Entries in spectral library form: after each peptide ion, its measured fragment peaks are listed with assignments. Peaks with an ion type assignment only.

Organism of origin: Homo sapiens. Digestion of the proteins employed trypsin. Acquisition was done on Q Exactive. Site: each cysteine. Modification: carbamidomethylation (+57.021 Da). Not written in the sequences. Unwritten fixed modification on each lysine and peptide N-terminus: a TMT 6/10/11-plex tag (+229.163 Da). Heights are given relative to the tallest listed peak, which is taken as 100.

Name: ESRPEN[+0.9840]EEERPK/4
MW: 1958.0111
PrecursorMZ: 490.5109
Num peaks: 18
112.087 24 Imm-R-NH3
199.108 8 int PE-CO
227.102 9 int PE
230.170 100 cleaved tag
301.676 12 b(3)++
315.218 11 y(3)++
331.217 11 a(1)+
359.212 27 b(1)+
376.275 49 y(1)+
379.739 18 y(4)++
414.723 16 b(5)++
446.243 11 b(2)+
472.238 44 b(6)++
473.328 69 y(2)+
508.782 23 y(6)++
536.759 10 b(7)++
566.295 11 y(7)++
585.320 30 b(3)-NH3+
Chance of being right: 99%

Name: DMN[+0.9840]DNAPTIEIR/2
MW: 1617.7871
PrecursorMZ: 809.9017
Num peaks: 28
112.087 11 Imm-R-NH3
158.092 35 y(1)-NH3+
171.112 15 int PT-CO
175.119 100 y(1)+
181.097 25 int PT-H2O
199.107 27 int PT
215.139 11 int TI
230.170 98 cleaved tag
271.176 22 y(2)-NH3+
288.202 98 y(2)+
345.197 87 b(1)+
441.234 24 int PTIE
448.242 19 a(2)+
476.236 19 b(2)+
591.264 70 b(3)+
706.291 64 b(4)+
728.429 24 y(6)+
792.339 12 a(5)+
799.466 17 y(7)+
820.332 67 b(5)+
863.373 28 a(6)+
891.370 66 b(6)+
913.508 73 y(8)+
1028.535 42 y(9)+
1071.458 12 b(8)-H2O+
1089.469 17 b(8)+
1143.565 13 y(10)+
1274.605 25 y(11)+
Chance of being right: 99%